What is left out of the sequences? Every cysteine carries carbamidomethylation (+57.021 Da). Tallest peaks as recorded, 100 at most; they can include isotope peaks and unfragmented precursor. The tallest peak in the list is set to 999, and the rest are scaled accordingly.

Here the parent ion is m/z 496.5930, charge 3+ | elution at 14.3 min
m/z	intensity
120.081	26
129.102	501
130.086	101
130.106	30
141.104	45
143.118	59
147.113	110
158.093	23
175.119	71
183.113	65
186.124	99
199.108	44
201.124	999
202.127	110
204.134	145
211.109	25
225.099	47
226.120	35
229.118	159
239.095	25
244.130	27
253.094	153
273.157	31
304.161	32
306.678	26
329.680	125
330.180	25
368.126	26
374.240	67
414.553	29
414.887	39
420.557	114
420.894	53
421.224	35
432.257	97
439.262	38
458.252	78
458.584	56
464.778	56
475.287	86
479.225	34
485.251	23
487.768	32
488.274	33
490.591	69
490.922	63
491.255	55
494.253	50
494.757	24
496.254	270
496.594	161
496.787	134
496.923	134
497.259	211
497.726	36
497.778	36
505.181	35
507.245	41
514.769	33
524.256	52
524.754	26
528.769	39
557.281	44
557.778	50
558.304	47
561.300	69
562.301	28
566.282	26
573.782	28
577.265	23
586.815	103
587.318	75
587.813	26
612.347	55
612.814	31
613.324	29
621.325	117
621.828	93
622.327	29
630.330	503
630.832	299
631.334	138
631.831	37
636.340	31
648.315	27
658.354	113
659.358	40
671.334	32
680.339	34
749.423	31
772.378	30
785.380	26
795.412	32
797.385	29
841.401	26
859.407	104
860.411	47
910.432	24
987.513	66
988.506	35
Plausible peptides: {"DLSGKKSCHTGLGK": 0.99}
Modified residues: only the fixed ones
Chemical formula: C61H106N20O21S
Calculated monoisotopic mass: 1486.7562 Da
Mass error: +0.6 ppm
Bonds covered: 12 of 13
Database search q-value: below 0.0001
Order taken from the database: G11-L12
Matched peaks: y(1)-H2O = 129.102, y(1)-NH3 = 130.086, y(1)-H2O iso1 = 130.106, y(1) = 147.113, y(2)-H2O = 186.124, a(2) = 201.124, a(2) iso1 = 202.127, y(2) = 204.134, b(2)-H2O = 211.109, b(2) = 229.118, internal-SGK = 273.157, y(6)++ = 306.678, y(4) = 374.240, y(12)+++ = 420.557, y(12)+++ iso1 = 420.894, y(13)+++ = 458.252, y(13)+++ iso1 = 458.584, y(5) = 475.287, y(9)-H2O++ = 485.251, prec-H2O+++ = 490.591, prec-H2O+++ iso1 = 490.922, prec-H2O+++ iso2 = 491.255, y(9)++ = 494.253, y(9)++ iso1 = 494.757, prec+++ = 496.594, prec+++ iso1 = 496.923, prec+++ iso2 = 497.259, b(9)++ = 507.245, y(10)++ = 558.304, y(11)++ = 586.815, y(11)++ iso1 = 587.318, y(6) = 612.347, y(12)-H2O++ = 621.325, y(12)-H2O++ iso1 = 621.828, y(12)-H2O++ iso2 = 622.327, y(12)++ = 630.330, y(12)++ iso1 = 630.832, y(12)++ iso2 = 631.334, y(12)++ iso3 = 631.831, b(13)++ = 671.334, y(7) = 772.378, y(8)-H2O = 841.401, y(8) = 859.407, y(8) iso1 = 860.411, y(9) = 987.513

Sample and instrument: Sample from Dicentrarchus labrax. Cleaved with trypsin. Spectrometer: Orbitrap Exploris 480.